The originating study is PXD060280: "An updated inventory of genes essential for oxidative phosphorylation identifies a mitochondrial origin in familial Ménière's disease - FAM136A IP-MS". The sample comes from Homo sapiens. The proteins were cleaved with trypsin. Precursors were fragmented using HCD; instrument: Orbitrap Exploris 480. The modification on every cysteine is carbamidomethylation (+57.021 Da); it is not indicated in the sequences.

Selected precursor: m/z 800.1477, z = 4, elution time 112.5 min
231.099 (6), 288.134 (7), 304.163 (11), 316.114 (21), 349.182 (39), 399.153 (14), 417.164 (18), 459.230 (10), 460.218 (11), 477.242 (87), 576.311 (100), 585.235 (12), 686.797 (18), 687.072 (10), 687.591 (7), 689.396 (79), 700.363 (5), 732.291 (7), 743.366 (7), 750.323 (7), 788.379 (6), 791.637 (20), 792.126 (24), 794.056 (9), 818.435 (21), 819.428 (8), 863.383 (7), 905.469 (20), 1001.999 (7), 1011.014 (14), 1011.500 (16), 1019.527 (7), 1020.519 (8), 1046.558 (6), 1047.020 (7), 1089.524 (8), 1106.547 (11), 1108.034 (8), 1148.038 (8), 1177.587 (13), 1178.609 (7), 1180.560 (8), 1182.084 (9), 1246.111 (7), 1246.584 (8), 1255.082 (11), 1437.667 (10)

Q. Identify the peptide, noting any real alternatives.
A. DAETWFLSKTEELNKEVASNSELVQSSR (prob. 99%)

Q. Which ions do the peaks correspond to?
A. 576.311 -> y5, 477.242 -> y4, 689.396 -> y6, 349.182 -> y3, 818.435 -> y7, 316.114 -> b3, 905.469 -> y8, 417.164 -> b4, 1011.014 -> b17++, 399.153 -> b4-H2O, 1177.587 -> y11, 585.235 -> b5-H2O, 460.218 -> y4-NH3, 1106.547 -> y10, 1255.082 -> b22++, 459.230 -> y4-H2O, 1437.667 -> b12, 794.056 -> b21+++, 1089.524 -> y10-NH3, 1246.584 -> b22-NH3++, 750.323 -> b6, 1019.527 -> y9, 1001.999 -> b17-H2O++, 863.383 -> b7, 288.134 -> internal TW, 732.291 -> b6-H2O, 231.099 -> internal ET

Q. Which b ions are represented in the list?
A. b3, b4, b6, b7, b12, b17, b21 and b22.